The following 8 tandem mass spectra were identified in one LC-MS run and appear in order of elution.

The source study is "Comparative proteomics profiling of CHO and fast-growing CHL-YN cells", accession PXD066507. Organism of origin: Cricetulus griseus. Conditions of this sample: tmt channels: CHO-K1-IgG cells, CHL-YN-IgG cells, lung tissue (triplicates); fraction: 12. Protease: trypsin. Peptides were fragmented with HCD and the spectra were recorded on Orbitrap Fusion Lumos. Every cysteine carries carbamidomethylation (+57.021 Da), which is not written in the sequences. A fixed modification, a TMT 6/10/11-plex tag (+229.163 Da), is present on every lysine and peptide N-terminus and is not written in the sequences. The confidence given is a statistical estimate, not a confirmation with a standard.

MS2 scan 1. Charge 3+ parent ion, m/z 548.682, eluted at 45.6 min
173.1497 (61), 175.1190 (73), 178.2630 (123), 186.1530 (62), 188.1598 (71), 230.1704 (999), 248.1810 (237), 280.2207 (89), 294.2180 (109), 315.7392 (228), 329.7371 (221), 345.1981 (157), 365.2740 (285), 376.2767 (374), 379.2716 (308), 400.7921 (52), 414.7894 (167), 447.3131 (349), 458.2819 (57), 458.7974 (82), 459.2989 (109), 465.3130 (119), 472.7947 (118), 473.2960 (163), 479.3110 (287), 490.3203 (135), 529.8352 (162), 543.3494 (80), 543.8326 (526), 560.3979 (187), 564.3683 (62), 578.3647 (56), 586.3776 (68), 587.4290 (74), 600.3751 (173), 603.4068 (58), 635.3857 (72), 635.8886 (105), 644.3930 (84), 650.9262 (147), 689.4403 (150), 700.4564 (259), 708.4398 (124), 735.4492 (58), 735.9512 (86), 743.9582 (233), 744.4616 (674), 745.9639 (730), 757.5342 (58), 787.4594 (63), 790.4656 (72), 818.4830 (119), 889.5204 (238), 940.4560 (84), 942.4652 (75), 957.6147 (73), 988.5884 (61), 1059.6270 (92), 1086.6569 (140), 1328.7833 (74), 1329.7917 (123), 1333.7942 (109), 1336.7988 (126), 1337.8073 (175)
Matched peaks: {"376.2767": "y1", "490.3203": "y2", "603.4068": "y3", "700.4564": "y4", "345.1981": "b1", "458.2819": "b2", "472.7947": "b4++", "473.2960": "y2-NH3", "586.3776": "y3-NH3", "230.1704": "intact tag"}
Potential peptides: {"DLKEPLNK": "probable, 90%"}
Mods: only the fixed ones | Intensity explained: 22% | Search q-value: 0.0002 | Stretches of unproven order: K3-E4

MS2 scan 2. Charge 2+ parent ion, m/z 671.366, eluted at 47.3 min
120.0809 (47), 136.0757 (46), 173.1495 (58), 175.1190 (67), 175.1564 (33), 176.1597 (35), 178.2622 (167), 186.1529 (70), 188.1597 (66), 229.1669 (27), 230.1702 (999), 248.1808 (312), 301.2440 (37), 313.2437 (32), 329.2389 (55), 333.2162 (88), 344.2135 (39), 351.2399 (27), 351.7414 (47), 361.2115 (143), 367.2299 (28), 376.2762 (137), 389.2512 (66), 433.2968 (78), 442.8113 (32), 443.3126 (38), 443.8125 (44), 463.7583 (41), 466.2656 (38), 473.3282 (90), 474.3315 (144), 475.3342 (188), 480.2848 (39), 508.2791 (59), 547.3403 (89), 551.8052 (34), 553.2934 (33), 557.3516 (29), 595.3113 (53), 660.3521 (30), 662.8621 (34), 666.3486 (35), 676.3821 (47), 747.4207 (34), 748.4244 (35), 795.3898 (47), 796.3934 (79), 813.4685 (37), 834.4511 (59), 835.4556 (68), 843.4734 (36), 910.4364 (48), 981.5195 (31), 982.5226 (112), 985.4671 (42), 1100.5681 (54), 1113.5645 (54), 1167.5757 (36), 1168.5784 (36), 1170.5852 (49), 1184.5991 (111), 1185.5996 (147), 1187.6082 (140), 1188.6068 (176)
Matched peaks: {"376.2762": "y1", "433.2968": "y2", "547.3403": "y3", "676.3821": "y4", "747.4207": "y5", "834.4511": "y6", "981.5195": "y7", "361.2115": "b1", "508.2791": "b2", "595.3113": "b3", "666.3486": "b4", "795.3898": "b5", "333.2162": "a1", "480.2848": "a2", "120.0809": "immonium F", "230.1702": "intact tag"}
Potential peptides: {"MFSAENGK": "confident, 99%"}
Mods: only the fixed ones | Intensity explained: 38% | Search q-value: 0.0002 | Stretches of unproven order: none

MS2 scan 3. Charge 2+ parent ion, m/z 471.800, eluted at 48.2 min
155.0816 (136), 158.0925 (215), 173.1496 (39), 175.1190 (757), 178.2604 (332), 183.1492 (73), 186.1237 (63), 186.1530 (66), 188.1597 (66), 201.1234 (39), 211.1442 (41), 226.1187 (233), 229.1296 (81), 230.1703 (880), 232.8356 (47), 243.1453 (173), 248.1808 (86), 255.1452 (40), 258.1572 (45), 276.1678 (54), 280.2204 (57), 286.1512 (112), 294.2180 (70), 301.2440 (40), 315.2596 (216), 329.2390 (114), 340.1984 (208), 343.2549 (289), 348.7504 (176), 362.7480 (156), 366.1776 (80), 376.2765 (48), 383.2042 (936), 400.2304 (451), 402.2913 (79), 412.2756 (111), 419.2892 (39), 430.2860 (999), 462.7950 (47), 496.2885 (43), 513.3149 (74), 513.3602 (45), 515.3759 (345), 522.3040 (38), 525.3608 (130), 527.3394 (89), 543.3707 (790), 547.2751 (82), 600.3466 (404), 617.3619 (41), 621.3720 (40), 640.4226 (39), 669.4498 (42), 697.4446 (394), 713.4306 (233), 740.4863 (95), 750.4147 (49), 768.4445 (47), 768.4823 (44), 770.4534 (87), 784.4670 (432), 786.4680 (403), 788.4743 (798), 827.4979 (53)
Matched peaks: {"175.1190": "y1", "400.2304": "y4", "513.3149": "y5", "600.3466": "y6", "343.2549": "b1", "430.2860": "b2", "543.3707": "b3", "640.4226": "b4", "697.4446": "b5", "768.4823": "b6", "158.0925": "y1-NH3", "229.1296": "y2-NH3", "286.1512": "y3-NH3", "383.2042": "y4-NH3", "496.2885": "y5-NH3", "412.2756": "b2-H2O", "525.3608": "b3-H2O", "315.2596": "a1", "402.2913": "a2", "515.3759": "a3", "669.4498": "a5", "740.4863": "a6", "462.7950": "parent-H2O++", "155.0816": "internal-PG", "183.1492": "internal-IP-CO", "201.1234": "internal-SI", "211.1442": "internal-IP", "226.1187": "internal-PGA", "230.1703": "intact tag"}
Potential peptides: {"LSIPGAR": "confident, 99%"}
Mods: only the fixed ones | Intensity explained: 65% | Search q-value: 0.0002 | Stretches of unproven order: none

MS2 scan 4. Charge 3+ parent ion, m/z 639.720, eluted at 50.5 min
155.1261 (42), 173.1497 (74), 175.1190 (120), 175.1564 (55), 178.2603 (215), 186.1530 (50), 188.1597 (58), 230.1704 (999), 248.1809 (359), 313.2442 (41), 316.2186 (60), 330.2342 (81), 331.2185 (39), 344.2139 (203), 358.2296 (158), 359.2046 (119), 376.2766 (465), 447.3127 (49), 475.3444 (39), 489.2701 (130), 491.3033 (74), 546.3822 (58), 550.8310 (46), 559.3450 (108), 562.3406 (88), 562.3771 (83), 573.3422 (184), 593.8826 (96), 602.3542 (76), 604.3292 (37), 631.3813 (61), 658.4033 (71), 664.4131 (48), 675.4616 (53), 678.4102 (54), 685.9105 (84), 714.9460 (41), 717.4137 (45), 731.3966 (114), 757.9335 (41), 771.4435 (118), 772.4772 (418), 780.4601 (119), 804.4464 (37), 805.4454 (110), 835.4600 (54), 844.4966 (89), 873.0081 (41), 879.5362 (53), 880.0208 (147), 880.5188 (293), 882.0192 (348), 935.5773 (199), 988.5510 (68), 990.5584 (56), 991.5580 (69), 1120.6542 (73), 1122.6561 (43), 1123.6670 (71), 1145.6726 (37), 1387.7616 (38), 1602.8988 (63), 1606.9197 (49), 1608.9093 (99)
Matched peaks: {"376.2766": "y1", "491.3033": "y2", "562.3406": "y3", "772.4772": "y5", "593.8826": "y7++", "658.4033": "y8++", "714.9460": "y9++", "780.4601": "y10++", "358.2296": "b1", "489.2701": "b2", "602.3542": "b3", "731.3966": "b4", "1145.6726": "b6", "573.3422": "b6++", "678.4102": "b8++", "771.4435": "b10++", "330.2342": "a1", "230.1704": "intact tag"}
Potential peptides: {"QMLEGKPLADK": "confident, 99%"}
Mods: only the fixed ones | Intensity explained: 44% | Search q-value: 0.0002 | Source protein: ATPase WRNIP1 (Wrnip1, A0A3L7HV89) | Species: Cricetulus griseus | Stretches of unproven order: G5-K6, P7-L8

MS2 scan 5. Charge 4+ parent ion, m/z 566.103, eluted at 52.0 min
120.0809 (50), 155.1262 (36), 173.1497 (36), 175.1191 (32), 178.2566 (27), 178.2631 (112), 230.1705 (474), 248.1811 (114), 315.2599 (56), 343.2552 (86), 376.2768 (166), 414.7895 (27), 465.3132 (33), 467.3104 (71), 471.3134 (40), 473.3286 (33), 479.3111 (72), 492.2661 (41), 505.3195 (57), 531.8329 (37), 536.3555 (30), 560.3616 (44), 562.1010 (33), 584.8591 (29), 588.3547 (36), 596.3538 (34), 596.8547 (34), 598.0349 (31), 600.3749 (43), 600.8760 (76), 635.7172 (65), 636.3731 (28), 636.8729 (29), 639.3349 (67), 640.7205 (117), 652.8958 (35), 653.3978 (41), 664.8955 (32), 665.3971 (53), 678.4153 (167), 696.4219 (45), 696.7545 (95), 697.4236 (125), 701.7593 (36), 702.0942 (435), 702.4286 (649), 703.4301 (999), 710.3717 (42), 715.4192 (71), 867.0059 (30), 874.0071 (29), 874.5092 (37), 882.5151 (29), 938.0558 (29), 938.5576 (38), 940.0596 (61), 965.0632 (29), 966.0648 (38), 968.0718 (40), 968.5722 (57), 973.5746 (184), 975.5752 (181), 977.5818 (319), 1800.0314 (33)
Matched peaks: {"376.2768": "y1", "505.3195": "y2", "467.3104": "y4++", "531.8329": "y5++", "596.3538": "y6++", "652.8958": "y7++", "343.2552": "b1", "471.3134": "b2", "414.7895": "b3++", "479.3111": "b4++", "600.3749": "b6++", "664.8955": "b7++", "315.2599": "a1", "230.1705": "intact tag", "596.8547": "y6++ isotope", "653.3978": "y7++ isotope"}
Potential peptides: {"IQKELEEAKEK": "probable, 90%"}
Mods: only the fixed ones | Intensity explained: 21% | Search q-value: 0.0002 | Stretches of unproven order: A8-K9

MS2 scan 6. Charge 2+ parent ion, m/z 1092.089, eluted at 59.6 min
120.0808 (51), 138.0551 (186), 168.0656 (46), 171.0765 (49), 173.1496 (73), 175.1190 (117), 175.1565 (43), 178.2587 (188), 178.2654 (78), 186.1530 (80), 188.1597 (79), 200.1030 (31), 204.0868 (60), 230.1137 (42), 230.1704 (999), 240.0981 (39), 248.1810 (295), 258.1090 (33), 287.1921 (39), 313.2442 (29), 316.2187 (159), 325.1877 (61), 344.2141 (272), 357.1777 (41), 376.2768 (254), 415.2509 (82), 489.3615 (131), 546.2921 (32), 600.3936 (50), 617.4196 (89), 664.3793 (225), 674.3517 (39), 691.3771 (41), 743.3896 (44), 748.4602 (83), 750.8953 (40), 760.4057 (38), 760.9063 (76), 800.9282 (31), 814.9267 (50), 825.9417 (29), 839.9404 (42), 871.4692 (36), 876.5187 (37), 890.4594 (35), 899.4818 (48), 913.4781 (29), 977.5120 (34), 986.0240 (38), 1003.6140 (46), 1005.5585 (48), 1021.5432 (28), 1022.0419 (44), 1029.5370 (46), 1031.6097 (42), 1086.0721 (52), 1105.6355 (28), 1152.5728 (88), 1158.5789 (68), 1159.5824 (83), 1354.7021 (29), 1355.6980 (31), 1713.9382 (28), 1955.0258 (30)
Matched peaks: {"175.1190": "y1", "664.3793": "y6", "1152.5728": "y10", "287.1921": "b1", "415.2509": "b2", "546.2921": "b3", "674.3517": "b4", "1031.6097": "b5", "760.4057": "b9++", "1003.6140": "a5", "120.0808": "immonium F", "230.1704": "intact tag"}
Potential peptides: {"GQMQKPFEDASFALR": "probable, 90%"}
Mods: only the fixed ones | Intensity explained: 33% | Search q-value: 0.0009 | Stretches of unproven order: P6-D9, A10-L14

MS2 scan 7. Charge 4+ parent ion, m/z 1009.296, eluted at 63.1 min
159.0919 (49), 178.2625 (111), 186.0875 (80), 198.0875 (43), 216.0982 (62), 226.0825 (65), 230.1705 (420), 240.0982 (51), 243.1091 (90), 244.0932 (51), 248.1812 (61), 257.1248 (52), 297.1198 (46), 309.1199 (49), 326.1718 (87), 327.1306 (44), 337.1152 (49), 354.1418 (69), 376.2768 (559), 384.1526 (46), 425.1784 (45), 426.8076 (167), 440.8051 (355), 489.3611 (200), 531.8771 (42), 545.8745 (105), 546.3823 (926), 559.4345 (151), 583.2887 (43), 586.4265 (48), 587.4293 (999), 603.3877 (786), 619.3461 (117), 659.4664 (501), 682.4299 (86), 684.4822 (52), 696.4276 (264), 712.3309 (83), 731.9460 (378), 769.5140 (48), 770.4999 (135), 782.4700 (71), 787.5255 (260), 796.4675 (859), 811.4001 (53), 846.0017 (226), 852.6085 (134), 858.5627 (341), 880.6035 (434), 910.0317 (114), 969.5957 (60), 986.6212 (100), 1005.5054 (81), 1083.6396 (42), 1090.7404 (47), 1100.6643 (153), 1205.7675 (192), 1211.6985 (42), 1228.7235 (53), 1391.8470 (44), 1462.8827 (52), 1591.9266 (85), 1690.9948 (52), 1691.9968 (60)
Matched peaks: {"376.2768": "y1", "489.3611": "y2", "546.3823": "y3", "659.4664": "y4", "787.5255": "y5", "858.5627": "y6", "986.6212": "y7", "1100.6643": "y8", "1228.7235": "y9", "587.4293": "b1", "684.4822": "b2", "880.6035": "b4", "440.8051": "b4++", "1090.7404": "b6", "545.8745": "b6++", "1205.7675": "b7", "603.3877": "b7++", "1391.8470": "b8", "696.4276": "b8++", "1462.8827": "b9", "731.9460": "b9++", "1591.9266": "b10", "796.4675": "b10++", "1690.9948": "b11", "846.0017": "b11++", "910.0317": "b12++", "770.4999": "y5-NH3", "969.5957": "y7-NH3", "1083.6396": "y8-NH3", "1211.6985": "y9-NH3", "559.4345": "a1", "852.6085": "a4", "186.0875": "internal-QG", "198.0875": "internal-QS-H2O", "216.0982": "internal-QS", "243.1091": "internal-QN", "244.0932": "internal-DQ", "257.1248": "internal-QQ", "326.1718": "internal-PLD", "583.2887": "internal-PLDWA", "619.3461": "internal-PPVPLD", "712.3309": "internal-PLDWAE", "159.0919": "immonium W", "230.1705": "intact tag", "1691.9968": "b11 isotope"}
Potential peptides: {"KPPVPLDWAEVQSQGEANASDQQNQAQLGLK": "confident, 99%"}
Mods: only the fixed ones | Intensity explained: 89% | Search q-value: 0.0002 | Stretches of unproven order: P3-V4, P5-L6, S13-Q22

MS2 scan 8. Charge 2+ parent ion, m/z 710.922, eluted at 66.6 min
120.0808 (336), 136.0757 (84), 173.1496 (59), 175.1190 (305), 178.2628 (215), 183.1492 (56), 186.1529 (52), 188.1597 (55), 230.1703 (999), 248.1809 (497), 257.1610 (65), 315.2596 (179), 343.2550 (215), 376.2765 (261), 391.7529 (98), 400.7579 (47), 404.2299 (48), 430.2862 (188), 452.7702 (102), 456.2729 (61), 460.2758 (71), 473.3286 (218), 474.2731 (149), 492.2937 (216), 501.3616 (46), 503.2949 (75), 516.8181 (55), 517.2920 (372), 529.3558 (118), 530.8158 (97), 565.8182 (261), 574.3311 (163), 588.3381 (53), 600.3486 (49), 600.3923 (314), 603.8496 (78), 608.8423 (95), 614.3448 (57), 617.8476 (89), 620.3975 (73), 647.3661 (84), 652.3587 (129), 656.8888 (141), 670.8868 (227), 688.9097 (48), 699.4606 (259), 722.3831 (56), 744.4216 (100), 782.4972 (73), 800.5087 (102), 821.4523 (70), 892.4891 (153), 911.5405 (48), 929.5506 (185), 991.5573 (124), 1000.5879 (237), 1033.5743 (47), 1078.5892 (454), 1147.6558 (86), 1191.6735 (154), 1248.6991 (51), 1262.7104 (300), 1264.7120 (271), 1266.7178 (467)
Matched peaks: {"175.1190": "y1", "492.2937": "y4", "722.3831": "y6", "821.4523": "y7", "892.4891": "y8", "991.5573": "y9", "1078.5892": "y10", "343.2550": "b1", "430.2862": "b2", "529.3558": "b3", "600.3923": "b4", "699.4606": "b5", "800.5087": "b6", "929.5506": "b7", "1000.5879": "b8", "1147.6558": "b9", "257.1610": "y2-NH3", "404.2299": "y3-NH3", "782.4972": "b6-H2O", "911.5405": "b7-H2O", "315.2596": "a1", "501.3616": "a3", "120.0808": "immonium F", "230.1703": "intact tag"}
Potential peptides: {"LSVAVTEAFVR": "confident, 99%"}
Mods: only the fixed ones | Intensity explained: 47% | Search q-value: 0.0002 | Stretches of unproven order: none